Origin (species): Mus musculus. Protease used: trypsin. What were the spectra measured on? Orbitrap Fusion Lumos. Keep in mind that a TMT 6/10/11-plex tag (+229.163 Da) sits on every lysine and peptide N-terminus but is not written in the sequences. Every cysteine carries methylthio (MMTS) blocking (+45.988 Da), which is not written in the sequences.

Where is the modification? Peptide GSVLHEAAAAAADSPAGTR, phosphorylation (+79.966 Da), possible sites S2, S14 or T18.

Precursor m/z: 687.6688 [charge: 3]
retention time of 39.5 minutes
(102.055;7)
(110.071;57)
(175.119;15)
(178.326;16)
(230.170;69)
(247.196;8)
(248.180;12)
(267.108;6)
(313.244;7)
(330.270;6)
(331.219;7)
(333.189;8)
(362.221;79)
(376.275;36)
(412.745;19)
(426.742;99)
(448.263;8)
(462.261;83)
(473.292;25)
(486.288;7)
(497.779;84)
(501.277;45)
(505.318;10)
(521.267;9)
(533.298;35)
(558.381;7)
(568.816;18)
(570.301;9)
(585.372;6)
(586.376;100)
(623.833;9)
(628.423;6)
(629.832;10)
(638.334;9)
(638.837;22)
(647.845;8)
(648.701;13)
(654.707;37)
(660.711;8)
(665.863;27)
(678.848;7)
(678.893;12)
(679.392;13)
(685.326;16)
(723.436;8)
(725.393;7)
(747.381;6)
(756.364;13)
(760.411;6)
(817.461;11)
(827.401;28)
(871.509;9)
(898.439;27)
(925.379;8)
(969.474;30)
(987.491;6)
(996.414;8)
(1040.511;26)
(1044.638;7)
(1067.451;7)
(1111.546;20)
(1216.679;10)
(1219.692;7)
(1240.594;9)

Site assignment: S14 (GSVLHEAAAAAADS(ph)PAGTR). The observation of y3 at 333.189 and y5 at 501.277 is consistent with S14 and inconsistent with T18. Judged by b6++ at 426.742, b8++ at 497.779 and b4 at 586.376, the fit is to S14 and not to S2.

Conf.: very high, 99%
Ion assignments: imm. E = 102.055 | imm. H = 110.071 | y1 = 175.119 | tag ion = 230.170 | internal-HE = 267.108 | y3 = 333.189 | b5++ = 362.221 | b6++ = 426.742 | b7++ = 462.261 | b3 = 473.292 | b8++ = 497.779 | y5 = 501.277 | b9++ = 533.298 | a4 = 558.381 | b10++ = 568.816 | y6-H3PO4 = 570.301 | b4 = 586.376 | y7-H3PO4 = 685.326 | b5 = 723.436 | y8-H3PO4 = 756.364 | y9-H3PO4 = 827.401 | y10-H3PO4 = 898.439 | y9 = 925.379 | y11-H3PO4 = 969.474 | y10 = 996.414 | y12-H3PO4 = 1040.511 | y11 = 1067.451 | y13-H3PO4 = 1111.546 | y14-H3PO4 = 1240.594